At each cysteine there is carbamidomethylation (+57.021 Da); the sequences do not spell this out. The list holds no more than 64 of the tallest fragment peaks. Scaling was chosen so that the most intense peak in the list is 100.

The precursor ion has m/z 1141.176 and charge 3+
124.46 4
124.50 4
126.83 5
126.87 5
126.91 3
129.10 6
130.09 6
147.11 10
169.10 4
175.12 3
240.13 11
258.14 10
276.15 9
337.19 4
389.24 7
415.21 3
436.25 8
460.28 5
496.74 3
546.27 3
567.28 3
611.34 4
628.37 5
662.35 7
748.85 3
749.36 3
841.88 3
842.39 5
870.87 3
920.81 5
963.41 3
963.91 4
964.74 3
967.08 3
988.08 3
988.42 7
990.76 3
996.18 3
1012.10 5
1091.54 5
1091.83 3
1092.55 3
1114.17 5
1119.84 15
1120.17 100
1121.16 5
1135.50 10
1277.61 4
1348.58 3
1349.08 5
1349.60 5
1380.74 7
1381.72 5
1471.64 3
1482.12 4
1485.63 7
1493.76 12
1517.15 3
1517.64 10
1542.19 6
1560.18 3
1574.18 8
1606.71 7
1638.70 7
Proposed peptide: RAFVHW[Dioxidation]YVGEGM[Oxidation]EEGEFSEAREDMAALEK [about even, 40%]
Peaks accounted for:
p-CH4SO(3+)	1119.84
b26(2+) isotope	1517.64
y2-H2O	258.14
p-NH3(3+)	1135.50
y1	147.11
y2	276.15
y6	662.35
y3	389.24
y1-NH3	130.09
y1-H2O	129.10
y4	460.28
b8	1091.54
y15(2+) isotope	842.39
b10	1277.61
b16(2+) isotope	963.91
b5	611.34
b7(2+)	496.74
y15(2+)	841.88
b26(2+)	1517.15
y10(2+)	567.28
y13(2+) isotope	749.36
y13(2+)	748.85
b6(2+)	415.21
b8(2+)	546.27
b16(2+)	963.41

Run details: Sampled organism(s): Homo sapiens. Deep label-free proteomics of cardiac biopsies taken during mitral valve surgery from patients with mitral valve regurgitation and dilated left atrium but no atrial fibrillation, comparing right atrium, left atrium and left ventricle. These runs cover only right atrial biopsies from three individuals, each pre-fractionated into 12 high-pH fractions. Sample conditions: material: right atrium biopsy; clinical group: mitral valve regurgitation; fraction: 10. Protein digestion was performed with trypsin. Peptides were fragmented with HCD and the spectra were recorded on Q Exactive.